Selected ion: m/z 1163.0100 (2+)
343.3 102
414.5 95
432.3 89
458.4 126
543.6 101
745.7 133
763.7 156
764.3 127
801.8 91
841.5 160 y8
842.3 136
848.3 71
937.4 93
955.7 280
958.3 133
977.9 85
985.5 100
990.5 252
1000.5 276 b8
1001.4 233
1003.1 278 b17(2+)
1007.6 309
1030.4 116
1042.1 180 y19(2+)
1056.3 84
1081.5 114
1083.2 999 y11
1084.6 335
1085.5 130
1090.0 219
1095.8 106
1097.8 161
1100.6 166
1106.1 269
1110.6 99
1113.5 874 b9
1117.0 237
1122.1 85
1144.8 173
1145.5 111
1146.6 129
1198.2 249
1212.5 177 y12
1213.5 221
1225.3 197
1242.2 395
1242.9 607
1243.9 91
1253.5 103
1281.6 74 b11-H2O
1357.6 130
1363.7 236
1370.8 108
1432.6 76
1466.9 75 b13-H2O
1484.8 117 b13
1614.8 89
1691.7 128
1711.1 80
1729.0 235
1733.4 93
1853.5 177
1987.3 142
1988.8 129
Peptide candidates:
1. EIETYHNLLEGGQEDFESSGA	probable, 90%
Elemental formula: C99H145N25O40 | Monoisotopic mass: 2324.0081 Da | Mass error: -1.1 ppm | Backbone bonds with an ion: 6 of 20 | From protein: Keratin, type I cytoskeletal 9 (KRT9, P35527) | Organism: Homo sapiens | Termini: one end was not made by the enzyme

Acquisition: The sample analysed here came from Serendipita vermifera MAFF 305830. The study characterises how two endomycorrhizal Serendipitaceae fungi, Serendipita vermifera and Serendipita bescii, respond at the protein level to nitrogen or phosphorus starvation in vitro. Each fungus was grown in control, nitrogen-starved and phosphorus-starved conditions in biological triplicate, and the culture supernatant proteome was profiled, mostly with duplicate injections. Recorded for this sample: method: 2D LC-MS/MS, LTQ Orbitrap. The proteins had been digested by trypsin. The fragment scans are low resolution (about ±0.5 m/z).